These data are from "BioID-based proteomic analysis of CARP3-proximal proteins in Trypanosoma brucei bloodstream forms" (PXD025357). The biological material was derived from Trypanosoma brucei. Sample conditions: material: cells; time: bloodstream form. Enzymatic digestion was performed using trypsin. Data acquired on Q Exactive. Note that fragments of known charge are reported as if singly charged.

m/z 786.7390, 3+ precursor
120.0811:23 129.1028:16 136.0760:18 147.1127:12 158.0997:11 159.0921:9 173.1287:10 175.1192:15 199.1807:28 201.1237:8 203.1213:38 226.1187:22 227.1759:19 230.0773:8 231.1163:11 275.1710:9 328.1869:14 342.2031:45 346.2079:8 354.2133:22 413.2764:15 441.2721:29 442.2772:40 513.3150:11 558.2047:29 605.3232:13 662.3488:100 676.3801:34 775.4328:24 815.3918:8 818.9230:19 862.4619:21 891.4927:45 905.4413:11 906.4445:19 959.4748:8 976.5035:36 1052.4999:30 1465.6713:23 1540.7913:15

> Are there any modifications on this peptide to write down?
No.

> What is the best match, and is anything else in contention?
* IIDVIGTPSEEDINSIGSTAAQK: 99%

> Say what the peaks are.
129.10 -> y1-H2O+, 147.11 -> y1+, 173.13 -> int SI-CO, 199.18 -> a2+, 201.12 -> int SI, 227.18 -> b2+, 275.17 -> y2+, 328.19 -> int IDV, 342.20 -> b3+, 346.21 -> y3+, 413.28 -> a4+, 441.27 -> b4+, 558.20 -> int PSEED, 605.32 -> y6+, 662.35 -> y7+, 775.43 -> y8+, 815.39 -> y16-NH3++, 862.46 -> y9+, 959.47 -> y19++, 976.50 -> y10+

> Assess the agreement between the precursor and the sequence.
A theoretical m/z of 786.7393 puts the error at -0.4 ppm.

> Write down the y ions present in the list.
y1, y2, y3, y6, y7, y8, y9, y10 and y19.

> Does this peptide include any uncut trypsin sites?
No site was missed.

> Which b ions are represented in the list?
b2, b3 and b4.